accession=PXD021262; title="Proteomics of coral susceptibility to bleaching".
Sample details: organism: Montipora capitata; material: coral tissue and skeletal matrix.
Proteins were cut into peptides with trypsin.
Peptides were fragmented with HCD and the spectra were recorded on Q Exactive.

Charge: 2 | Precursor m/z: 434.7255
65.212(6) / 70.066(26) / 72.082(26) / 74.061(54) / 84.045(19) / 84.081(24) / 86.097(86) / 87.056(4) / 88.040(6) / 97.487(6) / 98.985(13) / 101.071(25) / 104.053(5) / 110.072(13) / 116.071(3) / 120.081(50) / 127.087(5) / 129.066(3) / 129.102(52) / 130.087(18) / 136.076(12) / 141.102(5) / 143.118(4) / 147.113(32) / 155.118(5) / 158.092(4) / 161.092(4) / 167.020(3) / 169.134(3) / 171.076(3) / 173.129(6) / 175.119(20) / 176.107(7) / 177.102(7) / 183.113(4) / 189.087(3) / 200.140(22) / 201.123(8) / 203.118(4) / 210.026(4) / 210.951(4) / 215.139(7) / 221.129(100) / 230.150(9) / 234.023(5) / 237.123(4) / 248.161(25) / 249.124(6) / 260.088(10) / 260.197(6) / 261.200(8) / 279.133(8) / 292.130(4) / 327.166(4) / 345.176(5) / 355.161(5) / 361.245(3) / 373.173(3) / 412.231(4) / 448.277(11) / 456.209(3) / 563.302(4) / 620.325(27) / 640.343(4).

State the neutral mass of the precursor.
(m/z − 1.00728) × 2 = 867.436 Da.

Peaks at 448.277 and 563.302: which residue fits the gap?
A residue mass of 115.027, that of aspartate (D), matches the observed gap of 115.025.

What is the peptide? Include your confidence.
TFGDSITK (prob. 99%)

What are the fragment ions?
m/z 74.061: a1
m/z 84.081: imm K-NH3
m/z 86.097: imm L/I
m/z 88.040: imm D
m/z 120.081: imm F
m/z 129.102: y1-H2O
m/z 130.087: y1-NH3
m/z 147.113: y1
m/z 173.129: int(SI-CO)
m/z 183.113: int(SI-H2O)
m/z 201.123: int(SI)
m/z 215.139: int(IT)
m/z 221.129: a2
m/z 230.150: y2-H2O
m/z 248.161: y2
m/z 249.124: b2
m/z 260.088: int(GDS)
m/z 361.245: y3
m/z 373.173: int(GDSI)
m/z 448.277: y4
m/z 563.302: y5
m/z 620.325: y6

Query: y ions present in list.
y1, y2, y3, y4, y5 and y6.

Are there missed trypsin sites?
Count: 0.

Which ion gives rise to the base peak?
At m/z 221.129 the ion is a2, which denotes the first 2 residues (TF), charge 1+, minus CO.